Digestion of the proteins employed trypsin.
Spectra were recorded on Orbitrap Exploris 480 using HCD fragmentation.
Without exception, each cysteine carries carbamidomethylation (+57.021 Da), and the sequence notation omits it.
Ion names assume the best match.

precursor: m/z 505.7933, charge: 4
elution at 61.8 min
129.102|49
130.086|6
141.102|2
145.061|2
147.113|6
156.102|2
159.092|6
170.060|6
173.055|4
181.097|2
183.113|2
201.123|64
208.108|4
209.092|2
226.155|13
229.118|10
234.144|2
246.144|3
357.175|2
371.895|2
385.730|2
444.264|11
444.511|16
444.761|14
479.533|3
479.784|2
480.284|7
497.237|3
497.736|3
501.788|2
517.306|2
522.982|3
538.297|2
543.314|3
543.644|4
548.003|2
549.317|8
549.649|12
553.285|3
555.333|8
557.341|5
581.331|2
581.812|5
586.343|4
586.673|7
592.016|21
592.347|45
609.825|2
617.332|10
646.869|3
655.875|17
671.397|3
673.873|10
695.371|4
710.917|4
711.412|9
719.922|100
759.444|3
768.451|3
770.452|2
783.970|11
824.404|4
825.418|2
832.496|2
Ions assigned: 147.113 = y1 +K, 557.341 = y9++, 371.895 = y9+++, 671.397 = y11++ +LD, 719.922 = y12++ +P, 480.284 = y12+++, 783.970 = y13++ +K, 522.982 = y13+++, 832.496 = y14++ +P, 555.333 = y14+++, 229.118 = b2 +DI, 357.175 = b3 +Q, 549.317 = b14+++, 129.102 = y1-H2O, 130.086 = y1-NH3, 710.917 = y12-H2O++, 711.412 = y12-NH3++, 201.123 = a2, 226.155 = internal PK, 549.649 = b14+++ isotope
Hits:
#1 DIQPKPLDRAEILRVEK	0.99
Mods: none
Molecular formula: C89H154N26O27
Calculated mass: 2019.1477 Da
Precursor error: -1.8 ppm
Intensity explained: 56%
Neutral mass: 2019.144 Da
Stretches of unproven order: D1-I2, L7-D8, R9-R14, V15-E16